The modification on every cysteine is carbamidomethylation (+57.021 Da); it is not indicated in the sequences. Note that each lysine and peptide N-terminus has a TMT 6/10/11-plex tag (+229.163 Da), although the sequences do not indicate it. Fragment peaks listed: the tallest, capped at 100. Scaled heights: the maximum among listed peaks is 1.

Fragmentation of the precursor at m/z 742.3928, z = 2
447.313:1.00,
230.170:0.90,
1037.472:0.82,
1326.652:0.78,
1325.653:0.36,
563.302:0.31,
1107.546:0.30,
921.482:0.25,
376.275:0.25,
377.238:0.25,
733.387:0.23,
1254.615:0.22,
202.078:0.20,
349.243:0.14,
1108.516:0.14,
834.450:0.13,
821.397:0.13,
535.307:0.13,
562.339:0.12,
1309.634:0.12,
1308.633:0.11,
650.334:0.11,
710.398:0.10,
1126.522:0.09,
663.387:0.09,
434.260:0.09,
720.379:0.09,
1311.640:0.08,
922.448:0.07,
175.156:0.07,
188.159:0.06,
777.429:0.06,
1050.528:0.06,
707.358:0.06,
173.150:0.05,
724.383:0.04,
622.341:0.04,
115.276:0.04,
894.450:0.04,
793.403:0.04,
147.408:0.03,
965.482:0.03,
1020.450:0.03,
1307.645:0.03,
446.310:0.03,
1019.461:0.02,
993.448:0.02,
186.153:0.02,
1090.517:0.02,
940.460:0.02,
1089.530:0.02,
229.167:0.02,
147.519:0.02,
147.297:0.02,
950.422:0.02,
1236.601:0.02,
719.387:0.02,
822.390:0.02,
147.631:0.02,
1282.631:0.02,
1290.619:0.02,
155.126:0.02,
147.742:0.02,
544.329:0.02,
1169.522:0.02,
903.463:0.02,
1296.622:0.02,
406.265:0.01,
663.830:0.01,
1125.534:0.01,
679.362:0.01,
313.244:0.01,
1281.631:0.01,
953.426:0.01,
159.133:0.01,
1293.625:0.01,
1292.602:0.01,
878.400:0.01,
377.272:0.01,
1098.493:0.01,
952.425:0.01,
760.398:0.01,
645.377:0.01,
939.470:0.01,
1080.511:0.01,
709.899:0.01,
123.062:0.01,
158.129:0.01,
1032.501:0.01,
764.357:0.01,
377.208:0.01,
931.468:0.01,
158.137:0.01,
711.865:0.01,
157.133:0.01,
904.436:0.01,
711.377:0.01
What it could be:
#1 FGESGNTDAK (confidence 0.99)
Modifications: only the fixed ones
Cleavages seen: 9 of 9
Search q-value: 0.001
Order not fixed by the main ion series: none
Ions assigned: 376.275 (y1), 447.313 (y2), 562.339 (y3), 663.387 (y4), 777.429 (y5), 834.450 (y6), 921.482 (y7), 1050.528 (y8), 1107.546 (y9), 377.238 (b1), 434.260 (b2), 563.302 (b3), 650.334 (b4), 707.358 (b5), 821.397 (b6), 922.448 (b7), 1037.472 (b8), 1108.516 (b9), 544.329 (y3-H2O), 645.377 (y4-H2O), 760.398 (y5-NH3), 1089.530 (y9-H2O), 904.436 (b7-H2O), 1019.461 (b8-H2O), 1020.450 (b8-NH3), 349.243 (a1), 406.265 (a2), 535.307 (a3), 622.341 (a4), 679.362 (a5), 793.403 (a6), 894.450 (a7), 1080.511 (a9), 733.387 (p-H2O^2+), 230.170 (cleaved tag)

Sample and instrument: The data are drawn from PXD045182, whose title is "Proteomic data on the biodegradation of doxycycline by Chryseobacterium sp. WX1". Sample from Chryseobacterium sp. P567. The sample: strain: WX1; material: cells; time: 24 h; medium: doxycycline degradation medium. The sample was digested using trypsin. Tandem mass spectra were obtained on Orbitrap Exploris 480 by means of HCD fragmentation.